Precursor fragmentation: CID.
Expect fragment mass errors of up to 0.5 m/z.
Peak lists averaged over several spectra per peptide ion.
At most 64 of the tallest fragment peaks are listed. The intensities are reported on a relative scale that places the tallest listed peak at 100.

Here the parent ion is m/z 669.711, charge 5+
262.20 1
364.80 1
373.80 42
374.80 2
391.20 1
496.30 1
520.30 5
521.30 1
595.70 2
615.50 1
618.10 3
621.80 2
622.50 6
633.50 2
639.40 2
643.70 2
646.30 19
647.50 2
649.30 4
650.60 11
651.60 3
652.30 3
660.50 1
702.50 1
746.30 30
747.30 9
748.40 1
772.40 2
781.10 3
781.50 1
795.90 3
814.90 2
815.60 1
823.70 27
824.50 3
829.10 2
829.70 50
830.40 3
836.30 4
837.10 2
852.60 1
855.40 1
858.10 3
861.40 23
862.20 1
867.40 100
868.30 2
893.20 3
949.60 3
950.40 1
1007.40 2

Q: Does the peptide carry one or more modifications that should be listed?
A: No, there is none to report.

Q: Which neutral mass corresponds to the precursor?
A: 3343.519 Da = 5 × (m/z − 1.00728).

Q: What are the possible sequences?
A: DGGDKKEPTQADGEDQILDKEDTLPEEESR (confidence 0.99)

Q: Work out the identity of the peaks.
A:
m/z 867.40: b24^3+
m/z 829.70: b23^3+
m/z 373.80: y6^2+
m/z 746.30: y6
m/z 823.70: b23-H2O^3+ or b23-NH3^3+
m/z 861.40: b24-H2O^3+ or b24-NH3^3+
m/z 650.60: b13^2+
m/z 747.30: y6 isotope
m/z 520.30: y4
m/z 836.30: b16^2+
m/z 649.30: y5
m/z 949.60: b18^2+
m/z 781.10: y13^2+
m/z 521.30: y4 isotope

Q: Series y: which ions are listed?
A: y4, y5, y6 and y13.

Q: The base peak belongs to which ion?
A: Assignment for m/z 867.40: b24^3+, i.e. the first 24 residues (DGGDKKEPTQADGEDQILDKEDTL), charge 3+.